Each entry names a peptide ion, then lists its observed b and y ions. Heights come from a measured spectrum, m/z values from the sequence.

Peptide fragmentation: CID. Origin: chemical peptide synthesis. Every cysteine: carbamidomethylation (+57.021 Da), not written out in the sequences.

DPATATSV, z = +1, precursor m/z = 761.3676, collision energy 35
284.12	3	b3
385.17	13	b4
456.21	21	b5
478.25	10	y5
549.29	3	y6
557.26	100	b6
644.29	63	b7
646.34	3	y7

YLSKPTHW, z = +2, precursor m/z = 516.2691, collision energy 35
205.10	30	y1
246.64	1	b4^2
277.15	25	b2
334.68	4	y5^2
342.16	7	y2
364.19	7	b3
378.20	15	y6^2
414.22	39	b7^2
434.74	13	y7^2
443.20	4	y3
492.28	7	b4
540.26	30	y4
589.33	1	b5
668.35	8	y5
690.38	4	b6
755.38	100	y6
827.44	49	b7
868.47	4	y7